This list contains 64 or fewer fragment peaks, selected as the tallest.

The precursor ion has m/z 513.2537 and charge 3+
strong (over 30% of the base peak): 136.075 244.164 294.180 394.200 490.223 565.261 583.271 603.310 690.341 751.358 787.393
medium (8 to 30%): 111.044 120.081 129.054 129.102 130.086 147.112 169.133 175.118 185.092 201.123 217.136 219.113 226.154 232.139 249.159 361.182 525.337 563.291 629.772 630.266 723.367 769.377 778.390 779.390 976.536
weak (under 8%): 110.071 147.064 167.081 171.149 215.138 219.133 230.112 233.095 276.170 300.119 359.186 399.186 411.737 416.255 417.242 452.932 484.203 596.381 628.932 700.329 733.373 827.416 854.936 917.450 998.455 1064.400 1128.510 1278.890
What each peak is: y1 +R at 175.118 | y2 +G at 232.139 | y3 +E at 361.182 | y4 +E at 490.223 | y5 +L at 603.310 | y6 +S at 690.341 | y7 +P at 787.393 | y7^2 at 394.200 | b4 at 399.186 | b6 +PS at 583.271 | b8 +PA at 751.358 | y7-H2O at 769.377 | b6-H2O at 565.261 | a2 at 169.133 | a8 at 723.367 | int SP-H2O at 167.081 | int SP at 185.092 | int SL at 201.123 | int PDS at 300.119 | int PDSPS at 484.203
Candidates, best first:
1. VPDSPSPAPSLEEGR | 0.99
Modifications: none | Molecular formula: C65H104N18O25 | Bonds covered: 9 of 14 | Source protein: Dachshund homolog 1 (DACH1, Q9UI36) | Taxon: Homo sapiens

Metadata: Biological source: Homo sapiens. The sample was digested using trypsin. Fragmentation = HCD.